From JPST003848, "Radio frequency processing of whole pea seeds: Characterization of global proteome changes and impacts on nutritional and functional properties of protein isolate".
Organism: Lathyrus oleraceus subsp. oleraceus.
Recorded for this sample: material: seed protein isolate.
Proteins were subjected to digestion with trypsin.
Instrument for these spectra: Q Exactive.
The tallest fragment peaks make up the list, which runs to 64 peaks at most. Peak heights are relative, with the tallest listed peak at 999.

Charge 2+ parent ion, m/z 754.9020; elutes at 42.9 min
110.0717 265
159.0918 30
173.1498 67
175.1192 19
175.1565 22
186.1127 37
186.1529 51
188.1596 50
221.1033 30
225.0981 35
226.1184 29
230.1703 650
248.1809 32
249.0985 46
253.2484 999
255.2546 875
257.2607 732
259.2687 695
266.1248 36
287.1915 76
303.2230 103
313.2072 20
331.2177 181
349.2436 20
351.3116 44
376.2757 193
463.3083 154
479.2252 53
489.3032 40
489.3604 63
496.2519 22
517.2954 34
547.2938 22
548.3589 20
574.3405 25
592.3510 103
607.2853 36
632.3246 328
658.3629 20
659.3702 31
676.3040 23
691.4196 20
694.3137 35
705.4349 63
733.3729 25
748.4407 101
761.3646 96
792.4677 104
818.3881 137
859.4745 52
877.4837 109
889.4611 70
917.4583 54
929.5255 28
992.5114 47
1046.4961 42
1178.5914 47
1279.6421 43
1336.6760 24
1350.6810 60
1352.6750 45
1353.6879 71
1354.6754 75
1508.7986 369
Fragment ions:
y1+	376.2757
y2+	463.3083
y3+	592.3510
y4+	691.4196
y5+	748.4407
y6+	877.4837
y7+	992.5114
y8+	1178.5914
b1+	331.2177
b2+	517.2954
b3+	632.3246
b4+	761.3646
b5+	818.3881
b6+	917.4583
b7+	1046.4961
y3-H2O+	574.3405
y6-H2O+	859.4745
a1+	303.2230
a2+	489.3032
a4+	733.3729
a6+	889.4611
precursor+	1508.7986
imm(W)	159.0918
intact tag	230.1703
Best hit: (+229.16)-TWDEGVESK(+229.16) (very high, 99%)
Modified residues: a TMT 6/10/11-plex tag on the N-terminus and a TMT 6/10/11-plex tag on K9; Molecular formula: C61[13C]8H107N13[15N]2O22; Monoisotopic mass: 1507.7924 Da; Precursor mass error: -2.0 ppm; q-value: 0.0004; Observed mass: 1507.789 Da